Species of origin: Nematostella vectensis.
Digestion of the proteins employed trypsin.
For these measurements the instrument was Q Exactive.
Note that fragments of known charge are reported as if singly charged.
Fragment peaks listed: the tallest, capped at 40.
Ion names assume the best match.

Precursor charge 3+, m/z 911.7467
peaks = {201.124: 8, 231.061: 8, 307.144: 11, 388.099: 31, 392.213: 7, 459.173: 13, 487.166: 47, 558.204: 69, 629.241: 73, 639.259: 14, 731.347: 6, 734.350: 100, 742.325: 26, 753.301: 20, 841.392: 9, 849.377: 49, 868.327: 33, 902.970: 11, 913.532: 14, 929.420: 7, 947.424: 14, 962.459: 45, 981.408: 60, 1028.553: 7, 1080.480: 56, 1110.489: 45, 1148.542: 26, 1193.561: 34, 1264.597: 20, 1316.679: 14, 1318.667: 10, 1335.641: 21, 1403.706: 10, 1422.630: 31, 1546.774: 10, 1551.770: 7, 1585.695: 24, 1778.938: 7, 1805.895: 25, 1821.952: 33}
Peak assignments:
mz,ion
392.213,y4
734.350,y7 +PNM
849.377,y8 +D
962.459,y9 +I
1148.542,y10 +W
731.347,b6
947.424,b8 +SE
1110.489,b9 +Y
1422.630,b13
1585.695,b14 +Y
929.420,b8-H2O
201.124,a2
Rank 1: DLFAFHSEYPSGAYWIDPNMGSTK
Est. probability: 90%
Modified residues: none | Calculated monoisotopic mass: 2732.2217 Da | Mass error: -1.3 ppm | Protein match: Fibrillar collagen NC1 domain-containing protein (NEMVEDRAFT_v1g205652, A7S288) | Position in protein: 1190-1213 | Organism: Nematostella vectensis